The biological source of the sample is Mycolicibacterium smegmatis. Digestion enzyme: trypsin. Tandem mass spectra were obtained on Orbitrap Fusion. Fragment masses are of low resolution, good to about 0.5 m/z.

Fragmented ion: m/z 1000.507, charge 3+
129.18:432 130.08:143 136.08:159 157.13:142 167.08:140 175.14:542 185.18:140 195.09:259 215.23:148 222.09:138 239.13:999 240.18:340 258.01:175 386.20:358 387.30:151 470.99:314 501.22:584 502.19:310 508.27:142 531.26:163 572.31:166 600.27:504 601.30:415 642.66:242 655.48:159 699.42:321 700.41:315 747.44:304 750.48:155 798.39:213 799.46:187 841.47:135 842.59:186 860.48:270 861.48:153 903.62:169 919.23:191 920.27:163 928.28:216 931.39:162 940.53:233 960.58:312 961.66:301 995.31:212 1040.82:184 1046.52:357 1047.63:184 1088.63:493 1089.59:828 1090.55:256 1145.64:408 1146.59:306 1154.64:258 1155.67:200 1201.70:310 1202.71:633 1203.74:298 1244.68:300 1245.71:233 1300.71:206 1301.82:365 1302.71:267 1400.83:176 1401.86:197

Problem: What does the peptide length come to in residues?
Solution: A total of 27 residues.

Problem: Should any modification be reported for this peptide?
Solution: No, none to report.

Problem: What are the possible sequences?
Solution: RHTIFGEVVDEESQKVVDAIASTPTDR
Confidence: 99%
Alternatives: nothing close

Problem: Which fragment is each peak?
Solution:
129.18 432 a1
130.08 143 ?
136.08 159 ?
157.13 142 y1-H2O
167.08 140 ?
175.14 542 y1
185.18 140 ?
195.09 259 ?
215.23 148 ?
222.09 138 ?
239.13 999 ?
240.18 340 ?
258.01 175 ?
386.20 358 ?
387.30 151 ?
470.99 314 b8^2
501.22 584 ?
502.19 310 ?
508.27 142 b4
531.26 163 ?
572.31 166 y5-NH3
600.27 504 ?
601.30 415 ?
642.66 242 b11^2
655.48 159 b5
699.42 321 ?
700.41 315 ?
747.44 304 y7
750.48 155 b13^2
798.39 213 ?
799.46 187 ?
841.47 135 b7
842.59 186 ?
860.48 270 y8
861.48 153 y8 iso1
903.62 169 ?
919.23 191 b16-H2O^2
920.27 163 ?
928.28 216 b16^2
931.39 162 y9
940.53 233 b8
960.58 312 ?
961.66 301 ?
995.31 212 ?
1040.82 184 ?
1046.52 357 y10
1047.63 184 y10 iso1
1088.63 493 ?
1089.59 828 ?
1090.55 256 ?
1145.64 408 y11
1146.59 306 y11 iso1
1154.64 258 b10
1155.67 200 b10 iso1
1201.70 310 ?
1202.71 633 ?
1203.74 298 ?
1244.68 300 y12
1245.71 233 y12 iso1
1300.71 206 ?
1301.82 365 ?
1302.71 267 ?
1400.83 176 ?
1401.86 197 ?